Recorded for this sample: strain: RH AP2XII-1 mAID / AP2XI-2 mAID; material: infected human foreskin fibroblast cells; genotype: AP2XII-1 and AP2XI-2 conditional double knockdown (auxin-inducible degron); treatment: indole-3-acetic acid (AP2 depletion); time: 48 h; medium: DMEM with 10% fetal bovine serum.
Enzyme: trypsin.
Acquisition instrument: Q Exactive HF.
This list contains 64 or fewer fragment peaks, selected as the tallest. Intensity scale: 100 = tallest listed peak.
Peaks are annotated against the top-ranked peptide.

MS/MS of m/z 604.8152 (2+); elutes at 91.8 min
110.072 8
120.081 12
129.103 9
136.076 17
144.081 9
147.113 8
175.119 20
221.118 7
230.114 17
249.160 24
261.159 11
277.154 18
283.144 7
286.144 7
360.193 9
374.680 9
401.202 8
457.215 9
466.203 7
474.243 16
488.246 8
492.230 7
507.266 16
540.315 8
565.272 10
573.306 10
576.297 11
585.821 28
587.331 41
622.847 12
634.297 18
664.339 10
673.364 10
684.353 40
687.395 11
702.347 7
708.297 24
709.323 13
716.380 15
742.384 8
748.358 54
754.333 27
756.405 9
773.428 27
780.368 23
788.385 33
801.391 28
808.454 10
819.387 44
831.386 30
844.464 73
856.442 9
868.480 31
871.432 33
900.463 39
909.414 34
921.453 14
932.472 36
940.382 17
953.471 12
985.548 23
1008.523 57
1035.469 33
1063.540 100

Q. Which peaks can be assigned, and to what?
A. 147.11 = y1 +K, 748.36 = y6, 374.68 = y6²⁺, 819.39 = y7 +A, 932.47 = y8 +I, 277.15 = b2 +YL, 673.36 = b6, 129.10 = y1-H2O, 684.35 = y6-CH4SO, 801.39 = y7-H2O, 401.20 = y7-H2O²⁺, 868.48 = y8-CH4SO, 540.32 = b5-H2O, 249.16 = a2, 136.08 = imm(Y)

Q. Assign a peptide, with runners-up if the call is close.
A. YLIAPDELM[Oxidation]K
Match confidence: very high

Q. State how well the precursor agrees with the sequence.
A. The theoretical m/z is 604.8152, which gives an error of 0.0 ppm.

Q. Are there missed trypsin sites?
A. There are none.

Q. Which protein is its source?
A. SPX domain-containing protein (BN1205_105540, B6KW32, Toxoplasma gondii), residues 401 to 410.

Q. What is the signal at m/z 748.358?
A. m/z 748.358 is due to y6, that is, the last 6 residues (PDELMK), charge 1+.